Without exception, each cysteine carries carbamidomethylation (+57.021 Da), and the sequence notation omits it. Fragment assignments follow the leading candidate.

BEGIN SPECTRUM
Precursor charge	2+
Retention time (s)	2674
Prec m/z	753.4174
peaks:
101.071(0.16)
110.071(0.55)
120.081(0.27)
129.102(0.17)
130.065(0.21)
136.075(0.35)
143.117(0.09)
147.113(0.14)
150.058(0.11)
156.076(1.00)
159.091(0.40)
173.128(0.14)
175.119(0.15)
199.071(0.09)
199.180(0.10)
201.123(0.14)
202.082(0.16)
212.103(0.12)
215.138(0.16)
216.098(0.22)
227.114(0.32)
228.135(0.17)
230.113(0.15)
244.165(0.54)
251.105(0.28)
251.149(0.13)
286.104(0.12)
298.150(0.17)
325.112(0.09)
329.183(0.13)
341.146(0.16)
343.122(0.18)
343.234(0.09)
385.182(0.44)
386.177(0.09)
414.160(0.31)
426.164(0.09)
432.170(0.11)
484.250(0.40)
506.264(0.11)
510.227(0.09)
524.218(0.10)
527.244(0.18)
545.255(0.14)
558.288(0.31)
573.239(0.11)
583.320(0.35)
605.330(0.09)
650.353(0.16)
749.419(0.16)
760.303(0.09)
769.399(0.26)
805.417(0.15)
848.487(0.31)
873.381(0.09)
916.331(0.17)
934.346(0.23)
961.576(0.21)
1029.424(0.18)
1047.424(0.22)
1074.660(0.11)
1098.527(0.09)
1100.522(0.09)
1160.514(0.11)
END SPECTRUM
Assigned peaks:
m/z 244.17: y2
m/z 136.08: Y immonium
m/z 848.49: y8
m/z 414.16: b5-H2O
m/z 216.10: int(SGA)
m/z 961.58: y9
m/z 527.24: b6-H2O
m/z 343.12: b4-H2O
m/z 129.10: y1-H2O
m/z 650.35: y6
m/z 749.42: y7
m/z 147.11: y1
m/z 545.26: b6
m/z 329.18: int(SGAL)
m/z 286.10: b3-H2O
m/z 1074.66: y10
m/z 432.17: b5
m/z 343.23: y3
m/z 199.07: b2-H2O
Best hit: ESSGALIVVGSYVPK
Confidence in the match: 0.99
Molecular formula: C68H112N16O22; Calculated monoisotopic mass: 1504.8137 Da; Mass error: +4.3 ppm; Order not fixed by the main ion series: E1-A5, G10-Y12

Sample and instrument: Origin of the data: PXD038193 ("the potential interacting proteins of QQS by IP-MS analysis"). The sample derives from Arabidopsis thaliana. Conditions of this sample: material: anthers; time: flower stage 12-15; genotype: wild type; extract: anti-FLAG immunoprecipitation. The protease here was trypsin. Mass spectrometer LTQ, fragmentation HCD.